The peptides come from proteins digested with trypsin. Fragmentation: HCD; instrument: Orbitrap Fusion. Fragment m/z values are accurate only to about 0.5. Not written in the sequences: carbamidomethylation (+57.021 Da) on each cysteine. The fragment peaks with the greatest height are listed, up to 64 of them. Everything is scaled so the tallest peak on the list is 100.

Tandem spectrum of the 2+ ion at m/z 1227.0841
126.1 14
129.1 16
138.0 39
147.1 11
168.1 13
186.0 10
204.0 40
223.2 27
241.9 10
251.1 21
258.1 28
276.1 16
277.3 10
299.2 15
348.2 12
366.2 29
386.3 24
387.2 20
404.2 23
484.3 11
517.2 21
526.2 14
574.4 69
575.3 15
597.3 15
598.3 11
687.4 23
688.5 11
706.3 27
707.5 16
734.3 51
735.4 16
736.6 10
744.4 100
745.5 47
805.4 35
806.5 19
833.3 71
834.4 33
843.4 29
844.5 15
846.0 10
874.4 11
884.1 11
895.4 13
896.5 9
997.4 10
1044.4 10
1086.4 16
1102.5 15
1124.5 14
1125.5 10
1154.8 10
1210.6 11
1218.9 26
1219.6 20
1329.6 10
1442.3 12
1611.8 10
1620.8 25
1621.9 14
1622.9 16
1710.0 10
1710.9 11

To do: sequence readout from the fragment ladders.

The uncharged mass of the precursor at m/z 1227.0841 (2+) is 2452.154 Da.

y series, reading in from the C-terminus, initial value water plus a proton (19.018):
y1 147.1: +128.1 = K/Q
y2 276.1: +129.0 = E
y3 404.2: +128.1 = K/Q
y4 517.2: +113.0 = L/I
y5 574.4: +57.2 = G
y6 687.4: +113.0 = L/I
y7 744.4: +57.0 = G
y8 843.4: +99.0 = V
y 1329.6: +486.2 = residues not identified by this step
y 1620.8: +291.2 = maybe C(+57.02) + M, or K/Q + Y; order not shown
Difference between MH+ and the last y ion: 832.4 = residues not identified by this step

From the N-terminus, the b series, with one proton (1.007) as its origin:
b2 251.1: +250.1 = maybe H + L/I, or S + Y; order not shown
b3 366.2: +115.1 = D
b4 526.2: +160.0 = C(+57.02)
b5 597.3: +71.1 = A
b6 734.3: +137.0 = H
b7 833.3: +99.0 = V
b9 1124.5: +291.2 = maybe C(+57.02) + M, or K/Q + Y; order not shown

Combined: [250.1]DCAHV[291.2][486.2]VGLGL(K/Q)E(K/Q). These steps give only the mass of each gap. Any L could be I.

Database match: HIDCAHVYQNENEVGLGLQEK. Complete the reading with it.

250.1 = HI (calculated 250.143)
291.2 = YQ (calculated 291.122)
486.2 = NENE (calculated 486.171)
The whole peptide comes to 2452.144 Da, against 2452.154 measured.

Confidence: secure, 99%
Peak labels:
y1-H2O+	129.1
y1+	147.1
a2+	223.2
b2+	251.1
y2-H2O+	258.1
y2+	276.1
b3-H2O+	348.2
b3+	366.2
y3+	404.2
y4+	517.2
b4+	526.2
y5+	574.4
y5+ isotope	575.3
b5+	597.3
y6+	687.4
y6+ isotope	688.5
a6+	706.3
b6+	734.3
b6+ isotope	735.4
y7+	744.4
y7+ isotope	745.5
a7+	805.4
b7+	833.3
b7+ isotope	834.4
y8+	843.4
y8+ isotope	844.5
b15++	884.1
y18++	1044.4
b9+	1124.5
b9+ isotope	1125.5
a10+	1210.6
y12+	1329.6
y14+	1620.8
y14+ isotope	1621.9